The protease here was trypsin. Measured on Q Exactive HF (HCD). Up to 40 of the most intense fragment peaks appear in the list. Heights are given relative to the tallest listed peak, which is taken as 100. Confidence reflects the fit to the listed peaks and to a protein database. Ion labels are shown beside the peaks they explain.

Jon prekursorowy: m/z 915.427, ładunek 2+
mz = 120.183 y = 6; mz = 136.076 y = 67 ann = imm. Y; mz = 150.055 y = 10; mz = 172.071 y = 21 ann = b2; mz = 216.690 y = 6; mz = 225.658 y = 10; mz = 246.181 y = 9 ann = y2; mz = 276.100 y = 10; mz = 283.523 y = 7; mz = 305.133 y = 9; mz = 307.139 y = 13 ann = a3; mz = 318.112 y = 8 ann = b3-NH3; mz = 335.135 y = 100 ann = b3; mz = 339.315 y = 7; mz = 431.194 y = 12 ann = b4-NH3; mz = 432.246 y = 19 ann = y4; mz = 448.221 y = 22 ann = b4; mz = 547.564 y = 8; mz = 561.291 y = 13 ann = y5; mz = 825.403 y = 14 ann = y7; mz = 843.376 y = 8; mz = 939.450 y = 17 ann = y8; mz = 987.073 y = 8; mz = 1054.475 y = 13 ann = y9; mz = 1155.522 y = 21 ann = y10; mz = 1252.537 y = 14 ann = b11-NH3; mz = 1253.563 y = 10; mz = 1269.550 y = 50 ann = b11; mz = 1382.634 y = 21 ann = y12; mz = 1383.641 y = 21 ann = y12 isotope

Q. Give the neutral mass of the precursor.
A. Evaluating 2 × (m/z − 1.00728) gives 1828.839 Da.

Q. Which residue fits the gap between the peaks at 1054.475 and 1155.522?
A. The gap is 101.047, which matches threonine (T), residue mass 101.048.

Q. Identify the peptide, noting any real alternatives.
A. NGYLINTDNTYEGEVK [probable, 90%]

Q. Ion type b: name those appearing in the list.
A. b2, b3, b4 and b11.